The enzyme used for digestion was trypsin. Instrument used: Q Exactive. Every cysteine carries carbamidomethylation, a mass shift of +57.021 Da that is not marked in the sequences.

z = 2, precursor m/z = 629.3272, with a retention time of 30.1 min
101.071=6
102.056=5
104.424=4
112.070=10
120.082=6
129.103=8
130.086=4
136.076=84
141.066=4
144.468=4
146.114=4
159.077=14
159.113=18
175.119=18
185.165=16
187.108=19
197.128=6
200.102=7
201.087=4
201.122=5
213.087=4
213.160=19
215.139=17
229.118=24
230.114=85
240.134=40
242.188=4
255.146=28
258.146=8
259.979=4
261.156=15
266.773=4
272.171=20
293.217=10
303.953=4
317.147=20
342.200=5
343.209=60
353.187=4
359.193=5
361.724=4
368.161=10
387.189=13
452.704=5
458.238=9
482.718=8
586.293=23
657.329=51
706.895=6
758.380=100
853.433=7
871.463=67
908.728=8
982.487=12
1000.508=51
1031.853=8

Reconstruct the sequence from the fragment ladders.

The precursor ion at m/z 629.3272 carries charge 2+, so its neutral mass is 1256.640 Da.

The y-ion series, read from the C-terminus, with a start of 19.018 (water plus a proton):
y1 175.119: +156.101 = R
y2 272.171: +97.052 = P
y3 343.209: +71.038 = A
y4 458.238: +115.029 = D
y5 586.293: +128.055 = Q
y6 657.329: +71.036 = A
y7 758.380: +101.051 = T
y8 871.463: +113.083 = L/I
y9 1000.508: +129.045 = E
Subtracting the last y ion from MH+: 257.14 = a gap consistent with E + K, or R + T

b-ion ladder, read starting at the N-terminus, from a single proton (1.007):
b2 159.077: +158.070 = a gap consistent with A + S, or G + T
b3 258.146: +99.069 = V
b4 387.189: +129.043 = E

These singly charged ions give only part of the sequence: {158.070}VELTAQDAPR. Mass does not tell L from I, so L stands for either.

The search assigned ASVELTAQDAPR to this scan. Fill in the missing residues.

Gap 158.070 -> AS (158.069)
Total: 1256.636 Da calculated, 1256.640 Da from the precursor.

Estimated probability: 99%
Identified fragments:
758.38 → y7
871.46 → y8
343.21 → y3
657.33 → y6
1000.51 → y9
240.13 → b3-H2O
255.15 → y2-NH3
229.12 → internal VE
586.29 → y5
272.17 → y2
187.11 → internal SV
159.11 → internal SV-CO
175.12 → y1
215.14 → internal LT
159.08 → b2
387.19 → b4
982.49 → y9-H2O
458.24 → y4
258.15 → b3
200.10 → internal AQ
101.07 → immonium Q
197.13 → internal LT-H2O
201.12 → internal VE-CO
342.20 → internal VEL
102.06 → immonium E
359.19 → a4
141.07 → b2-H2O